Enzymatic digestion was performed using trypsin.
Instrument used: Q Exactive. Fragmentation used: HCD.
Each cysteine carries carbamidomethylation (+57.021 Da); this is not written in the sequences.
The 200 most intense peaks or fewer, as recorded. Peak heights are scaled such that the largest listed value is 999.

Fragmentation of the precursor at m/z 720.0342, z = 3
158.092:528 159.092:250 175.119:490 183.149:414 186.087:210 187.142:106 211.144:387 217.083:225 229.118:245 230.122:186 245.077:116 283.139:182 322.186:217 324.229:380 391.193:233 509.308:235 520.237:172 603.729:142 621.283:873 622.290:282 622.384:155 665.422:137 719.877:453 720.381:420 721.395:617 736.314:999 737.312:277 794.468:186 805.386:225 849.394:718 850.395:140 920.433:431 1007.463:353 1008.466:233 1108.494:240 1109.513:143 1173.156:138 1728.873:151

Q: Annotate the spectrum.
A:
175.119  y1
391.193  y3
520.237  y4
621.283  y5
736.314  y6
849.394  y7
920.433  y8
1007.463  y9
186.087  b2
283.139  b3
509.308  b5
158.092  a2
183.149  int PL-CO
211.144  int PL
217.083  int DT
229.118  int LD
245.077  int DE
324.229  int PLL
665.422  int PLLILD
622.290  y5 M+1
737.312  y6 M+1
850.395  y7 M+1
1008.466  y9 M+1

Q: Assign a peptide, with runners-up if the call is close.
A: NAPLLILDEATSALDTESER - 0.99